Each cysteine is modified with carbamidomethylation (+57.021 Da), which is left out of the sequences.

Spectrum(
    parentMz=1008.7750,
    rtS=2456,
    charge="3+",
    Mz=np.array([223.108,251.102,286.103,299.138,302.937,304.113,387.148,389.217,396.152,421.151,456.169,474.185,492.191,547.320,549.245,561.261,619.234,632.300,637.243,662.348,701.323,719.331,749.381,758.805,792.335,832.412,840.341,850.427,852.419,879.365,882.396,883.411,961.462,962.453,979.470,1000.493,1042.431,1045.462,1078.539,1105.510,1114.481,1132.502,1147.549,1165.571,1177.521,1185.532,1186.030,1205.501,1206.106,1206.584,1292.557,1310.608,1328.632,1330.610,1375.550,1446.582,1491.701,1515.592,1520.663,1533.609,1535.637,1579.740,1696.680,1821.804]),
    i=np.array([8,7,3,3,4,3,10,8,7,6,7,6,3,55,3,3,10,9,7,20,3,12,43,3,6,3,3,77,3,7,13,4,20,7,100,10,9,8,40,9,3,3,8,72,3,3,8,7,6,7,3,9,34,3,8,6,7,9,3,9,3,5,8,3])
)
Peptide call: SDTTSYCPYKGDASYYSVETSDGTTLR (confidence 99%)
Molecular formula: C128H190N32O51S | Error: +1.8 ppm | Bond coverage: 16 of 26 | Source protein: DUF427 domain-containing protein (FRAAL0533, Q0RT93) | Location: 43-69 | Species: Frankia alni | Measured neutral mass: 3023.303 Da | Order not shown by the fragments: S1-T3, T4-S5, P8-K10, G11-D12, G23-R27
Peak annotations: 223.108 = int SY-CO | 251.102 = int SY | 286.103 = b3-H2O | 304.113 = b3 | 387.148 = b4-H2O | 389.217 = int PYK | 421.151 = int YCP | 474.185 = b5-H2O | 492.191 = b5 | 547.320 = y5 | 549.245 = int CPYK | 632.300 = int PYKGDA | 637.243 = b6-H2O | 662.348 = y6 | 749.381 = y7 | 758.805 = b14-NH3 2+ | 832.412 = y8-H2O | 850.427 = y8 | 961.462 = y9-H2O | 979.470 = y9 | 1078.539 = y10 | 1105.510 = y20 2+ | 1147.549 = y11-H2O | 1165.571 = y11 | 1185.532 = y21 2+ | 1186.030 = y21 2+ M+1 | 1328.632 = y12 | 1375.550 = b12 | 1446.582 = b13 | 1491.701 = y13 | 1515.592 = b14-H2O | 1533.609 = b14 | 1696.680 = b15 | 1821.804 = y17

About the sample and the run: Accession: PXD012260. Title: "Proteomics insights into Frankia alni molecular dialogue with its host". Derived from Frankia alni ACN14a. Recorded for this sample: strain: ACN14a. The sample was digested using trypsin. Instrument used: Q Exactive.